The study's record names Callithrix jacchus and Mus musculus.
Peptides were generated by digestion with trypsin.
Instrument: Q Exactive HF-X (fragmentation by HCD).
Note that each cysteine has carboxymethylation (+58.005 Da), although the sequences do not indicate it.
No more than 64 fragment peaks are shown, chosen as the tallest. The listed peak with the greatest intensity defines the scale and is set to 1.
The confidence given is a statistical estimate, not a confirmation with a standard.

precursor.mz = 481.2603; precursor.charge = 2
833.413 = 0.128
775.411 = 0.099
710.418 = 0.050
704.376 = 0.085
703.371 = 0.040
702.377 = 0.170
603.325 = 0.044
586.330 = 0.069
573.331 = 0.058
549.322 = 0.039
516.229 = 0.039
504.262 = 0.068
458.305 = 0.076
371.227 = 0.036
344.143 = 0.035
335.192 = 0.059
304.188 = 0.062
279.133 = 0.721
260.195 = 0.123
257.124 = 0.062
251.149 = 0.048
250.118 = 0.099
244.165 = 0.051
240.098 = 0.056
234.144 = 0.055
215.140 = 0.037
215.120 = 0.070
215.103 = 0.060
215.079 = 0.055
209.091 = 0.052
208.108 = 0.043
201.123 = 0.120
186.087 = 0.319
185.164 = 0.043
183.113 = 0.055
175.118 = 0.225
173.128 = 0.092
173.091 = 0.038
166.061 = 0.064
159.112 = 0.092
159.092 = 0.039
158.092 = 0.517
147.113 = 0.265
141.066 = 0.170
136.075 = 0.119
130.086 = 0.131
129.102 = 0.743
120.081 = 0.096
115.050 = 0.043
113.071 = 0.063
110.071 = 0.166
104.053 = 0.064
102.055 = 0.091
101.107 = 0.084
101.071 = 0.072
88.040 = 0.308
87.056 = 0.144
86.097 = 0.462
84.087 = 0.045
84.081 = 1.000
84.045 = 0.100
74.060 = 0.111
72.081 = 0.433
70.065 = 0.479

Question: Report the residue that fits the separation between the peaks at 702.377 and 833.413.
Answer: The match is methionine (M): gap 131.036, residue mass 131.040.

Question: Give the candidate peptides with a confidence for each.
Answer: KMEDVIAR
Probability correct: 0.99
Other contenders: n/a

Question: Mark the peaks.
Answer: 72.081 (imm. V), 84.045 (imm. E-H2O), 84.081 (imm. K-NH3), 86.097 (imm. L/I), 88.040 (imm. D), 101.107 (a1), 102.055 (imm. E), 104.053 (imm. M), 158.092 (y1-NH3), 175.118 (y1), 344.143 (int(EDV)), 458.305 (y4), 573.331 (y5), 702.377 (y6), 833.413 (y7)

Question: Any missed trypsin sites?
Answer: The enzyme failed to cut after K1, giving a count of 1.

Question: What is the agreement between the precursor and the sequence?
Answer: Expected m/z 481.2604; deviation -0.2 ppm.

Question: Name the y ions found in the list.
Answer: y1, y4, y5, y6 and y7.